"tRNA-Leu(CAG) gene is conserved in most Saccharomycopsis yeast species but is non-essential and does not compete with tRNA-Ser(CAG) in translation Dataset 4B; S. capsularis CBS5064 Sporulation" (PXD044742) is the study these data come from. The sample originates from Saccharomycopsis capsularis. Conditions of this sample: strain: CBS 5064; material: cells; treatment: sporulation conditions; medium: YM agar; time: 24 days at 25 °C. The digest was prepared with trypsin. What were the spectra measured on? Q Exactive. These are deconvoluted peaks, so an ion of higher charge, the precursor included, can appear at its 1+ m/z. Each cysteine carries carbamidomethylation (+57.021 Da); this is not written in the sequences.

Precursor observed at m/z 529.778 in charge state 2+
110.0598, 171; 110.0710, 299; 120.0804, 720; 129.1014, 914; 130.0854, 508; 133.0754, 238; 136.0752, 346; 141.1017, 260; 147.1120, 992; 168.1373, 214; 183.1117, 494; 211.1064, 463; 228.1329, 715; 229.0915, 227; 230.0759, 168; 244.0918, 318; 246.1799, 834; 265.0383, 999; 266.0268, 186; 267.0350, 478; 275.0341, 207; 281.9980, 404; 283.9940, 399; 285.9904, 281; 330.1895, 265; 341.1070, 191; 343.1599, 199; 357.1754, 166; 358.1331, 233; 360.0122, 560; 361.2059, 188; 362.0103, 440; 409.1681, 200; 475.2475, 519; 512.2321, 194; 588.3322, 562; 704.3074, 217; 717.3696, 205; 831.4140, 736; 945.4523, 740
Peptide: no reliable match
Observed mass: 1057.541 Da